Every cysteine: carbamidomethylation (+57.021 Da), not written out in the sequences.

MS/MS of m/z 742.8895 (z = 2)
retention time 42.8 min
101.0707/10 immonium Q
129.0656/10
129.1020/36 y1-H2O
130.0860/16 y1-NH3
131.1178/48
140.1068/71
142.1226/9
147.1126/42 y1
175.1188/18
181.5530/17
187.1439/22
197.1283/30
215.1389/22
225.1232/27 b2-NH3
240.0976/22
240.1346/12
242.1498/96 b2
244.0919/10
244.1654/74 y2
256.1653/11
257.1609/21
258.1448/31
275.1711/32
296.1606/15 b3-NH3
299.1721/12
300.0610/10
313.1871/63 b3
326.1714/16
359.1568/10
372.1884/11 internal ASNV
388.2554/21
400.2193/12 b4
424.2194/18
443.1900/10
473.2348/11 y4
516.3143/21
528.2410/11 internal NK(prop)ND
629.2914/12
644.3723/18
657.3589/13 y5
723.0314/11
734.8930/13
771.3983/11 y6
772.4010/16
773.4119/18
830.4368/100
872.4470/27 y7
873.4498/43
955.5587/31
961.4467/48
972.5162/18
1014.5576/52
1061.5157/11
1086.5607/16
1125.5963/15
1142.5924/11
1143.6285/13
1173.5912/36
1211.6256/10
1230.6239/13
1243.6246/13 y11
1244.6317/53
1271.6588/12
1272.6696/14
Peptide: LQASNVTNK(prop)NDPK
Estimated confidence: 90%
Backbone bonds with an ion: 9 of 12
Taxon: Homo sapiens
Residues the ladder does not order: L1-Q2, N5-V6, N10-D11

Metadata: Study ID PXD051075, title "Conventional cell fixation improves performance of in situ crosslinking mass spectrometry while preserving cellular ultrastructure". The study's record names Escherichia coli and Homo sapiens. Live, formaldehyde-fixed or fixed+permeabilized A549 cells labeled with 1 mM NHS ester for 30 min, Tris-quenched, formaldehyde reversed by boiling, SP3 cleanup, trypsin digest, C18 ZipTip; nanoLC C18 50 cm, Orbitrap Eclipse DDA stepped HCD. The sample: strain: A549; material: cells; treatment: 4% formaldehyde fixation; dose: 1 mM labeling reagent; time: 30 min labeling; medium: Ham's F-12K with 10% FBS. Cleavage enzyme: trypsin. Peptides were fragmented with HCD and the spectra were recorded on Orbitrap Eclipse.